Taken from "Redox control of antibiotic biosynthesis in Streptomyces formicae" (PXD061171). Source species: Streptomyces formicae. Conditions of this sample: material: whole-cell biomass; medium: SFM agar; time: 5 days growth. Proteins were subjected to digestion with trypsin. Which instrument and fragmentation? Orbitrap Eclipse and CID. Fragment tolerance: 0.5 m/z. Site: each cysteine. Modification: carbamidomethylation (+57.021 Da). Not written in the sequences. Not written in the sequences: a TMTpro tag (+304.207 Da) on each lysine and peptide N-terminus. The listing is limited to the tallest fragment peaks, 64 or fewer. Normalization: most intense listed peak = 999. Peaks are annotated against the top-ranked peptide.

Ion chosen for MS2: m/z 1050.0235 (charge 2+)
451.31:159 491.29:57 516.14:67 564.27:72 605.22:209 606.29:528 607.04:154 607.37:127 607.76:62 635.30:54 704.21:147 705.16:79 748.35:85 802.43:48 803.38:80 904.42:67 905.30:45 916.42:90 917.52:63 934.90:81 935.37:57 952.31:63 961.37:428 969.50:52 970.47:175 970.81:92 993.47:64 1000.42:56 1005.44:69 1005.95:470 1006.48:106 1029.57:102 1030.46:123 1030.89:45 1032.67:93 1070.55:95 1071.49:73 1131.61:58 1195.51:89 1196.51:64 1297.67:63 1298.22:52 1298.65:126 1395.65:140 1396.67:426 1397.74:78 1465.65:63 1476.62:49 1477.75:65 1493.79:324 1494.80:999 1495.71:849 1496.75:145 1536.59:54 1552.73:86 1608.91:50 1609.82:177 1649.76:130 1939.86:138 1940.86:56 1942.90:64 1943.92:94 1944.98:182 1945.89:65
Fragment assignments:
| m/z | ion |
|---|---|
| 491.29 | y6 |
| 605.22 | y8 +GG |
| 704.21 | y9 +V |
| 803.38 | y10 +V |
| 904.42 | y11 +T |
| 1195.51 | b8 |
| 1395.65 | b10 +TV |
| 1494.80 | b11 +V |
| 1608.91 | b13 +GG |
| 1030.46 | b7-H2O |
| 1476.62 | b11-H2O |
| 1477.75 | b11-NH3 |
| 705.16 | y9 13C |
| 905.30 | y11 13C |
| 1196.51 | b8 13C |
| 1495.71 | b11 13C |
Rank 1: ALLNCDGFTVVGGGDSAAA (80%)
Observed mass: 2098.032 Da